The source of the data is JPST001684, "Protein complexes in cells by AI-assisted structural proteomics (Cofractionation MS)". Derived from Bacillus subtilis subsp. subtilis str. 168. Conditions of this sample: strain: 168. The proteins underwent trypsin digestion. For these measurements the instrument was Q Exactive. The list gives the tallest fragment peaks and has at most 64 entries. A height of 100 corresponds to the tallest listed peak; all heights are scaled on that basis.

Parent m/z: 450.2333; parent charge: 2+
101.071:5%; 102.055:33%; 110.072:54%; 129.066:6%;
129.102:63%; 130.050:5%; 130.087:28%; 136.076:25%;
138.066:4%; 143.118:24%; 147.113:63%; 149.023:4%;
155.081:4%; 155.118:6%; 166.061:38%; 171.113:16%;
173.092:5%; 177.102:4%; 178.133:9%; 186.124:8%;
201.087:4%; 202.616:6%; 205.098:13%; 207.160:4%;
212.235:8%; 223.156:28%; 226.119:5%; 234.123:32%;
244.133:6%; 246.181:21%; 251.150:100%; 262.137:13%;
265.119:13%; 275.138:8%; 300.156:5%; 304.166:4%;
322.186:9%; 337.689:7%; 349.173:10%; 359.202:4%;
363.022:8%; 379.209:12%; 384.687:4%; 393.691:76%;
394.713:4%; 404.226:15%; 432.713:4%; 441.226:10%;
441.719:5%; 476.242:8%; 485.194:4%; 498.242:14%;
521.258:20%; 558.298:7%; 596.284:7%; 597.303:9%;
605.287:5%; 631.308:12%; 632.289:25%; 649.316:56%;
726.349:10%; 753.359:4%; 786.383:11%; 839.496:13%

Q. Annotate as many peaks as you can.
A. 147.113 y1 +K, 262.137 y2 +D, 349.173 y3 +S, 521.258 y5 +TA, 649.316 y6 +Q, 393.691 y7^2 +H, 251.150 b2 +LH, 379.209 b3 +Q, 753.359 b7, 129.102 y1-H2O, 130.087 y1-NH3, 244.133 y2-H2O, 631.308 y6-H2O, 632.289 y6-NH3, 384.687 y7-H2O^2, 223.156 a2, 441.226 prec-H2O^2, 441.719 prec-NH3^2, 155.081 internal-TA-H2O, 173.092 internal-TA, 101.071 imm Q, 110.072 imm H

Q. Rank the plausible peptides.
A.
#1 LHQTASDK	99%

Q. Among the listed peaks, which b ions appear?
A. b2, b3 and b7.

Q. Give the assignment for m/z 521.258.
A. mz=521.258; ion=y5; description=the last 5 residues (TASDK), charge 1+

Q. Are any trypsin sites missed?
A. Zero.